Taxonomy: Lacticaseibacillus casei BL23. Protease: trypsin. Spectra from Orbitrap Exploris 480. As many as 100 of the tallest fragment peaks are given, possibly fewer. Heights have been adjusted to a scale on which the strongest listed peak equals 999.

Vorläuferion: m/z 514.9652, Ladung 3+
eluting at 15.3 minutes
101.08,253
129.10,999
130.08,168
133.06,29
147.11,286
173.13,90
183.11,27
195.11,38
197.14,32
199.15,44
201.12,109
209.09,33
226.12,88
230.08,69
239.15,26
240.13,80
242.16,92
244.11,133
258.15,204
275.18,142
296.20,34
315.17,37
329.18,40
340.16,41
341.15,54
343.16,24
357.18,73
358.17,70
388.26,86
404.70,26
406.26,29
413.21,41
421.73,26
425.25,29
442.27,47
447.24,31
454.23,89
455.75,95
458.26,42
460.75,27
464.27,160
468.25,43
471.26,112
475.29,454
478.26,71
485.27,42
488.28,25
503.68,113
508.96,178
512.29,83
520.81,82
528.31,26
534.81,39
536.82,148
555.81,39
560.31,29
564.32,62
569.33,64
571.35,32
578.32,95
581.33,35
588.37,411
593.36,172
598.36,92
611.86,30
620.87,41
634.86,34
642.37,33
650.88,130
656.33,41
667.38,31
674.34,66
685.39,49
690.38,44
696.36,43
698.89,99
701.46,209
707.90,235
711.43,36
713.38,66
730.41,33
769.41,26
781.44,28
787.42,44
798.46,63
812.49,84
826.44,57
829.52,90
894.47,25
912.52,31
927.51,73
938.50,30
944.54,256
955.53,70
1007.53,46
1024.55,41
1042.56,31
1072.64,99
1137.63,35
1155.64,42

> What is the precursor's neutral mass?
Result 1541.874 Da; calc: (m/z − 1.00728) × 3.

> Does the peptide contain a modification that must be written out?
Yes, report deamidation on N3.

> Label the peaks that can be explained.
y1-H2O+ (129.10), y4+ (475.29), y5+ (588.37), y8+ (944.54), y12++ (707.90), y6+ (701.46), y2-NH3+ (258.15), precursor-H2O+++ (508.96), y10++ (593.36), y8-NH3++ (464.27), y9++ (536.82), y2+ (275.18), y11++ (650.88), b4+ (471.26), int. IS (201.12), y9+ (1072.64), b12++ (698.89), b10++ (578.32), int. IS-CO (173.13), y7+ (829.52), b4-NH3+ (454.23), b2-NH3+ (226.12), y3+ (388.26), y7-NH3+ (812.49), int. DQL (357.18), y8-NH3+ (927.51), b8++ (478.26), b3+ (358.17), b8+ (955.53), int. NN(+0.98) (230.08), b3-NH3+ (341.15), int. QLIS (442.27), b12-NH3++ (690.38), b10+ (1155.64), y4-NH3+ (458.26), b7-NH3++ (413.21), int. SLQ (329.18), b9++ (534.81), b10-H2O+ (1137.63), b11++ (634.86), y11-NH3++ (642.37), y5-NH3+ (571.35), b8-NH3+ (938.50), y7-H2O++ (406.26), int. IS-H2O (183.11), y9-NH3++ (528.31), b7++ (421.73), int. NN(+0.98)L (343.16)

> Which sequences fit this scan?
1. KNN(+0.98)LKDQLISLQK 0.95
2. KN(+0.98)NLKDQLISLQK 0.05
Same sequence; the site is what is uncertain.

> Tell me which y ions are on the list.
y2, y3, y4, y5, y6, y7, y8, y9, y10, y11 and y12.

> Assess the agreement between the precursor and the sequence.
Error in ppm: -2.5 (calculated m/z 514.9665).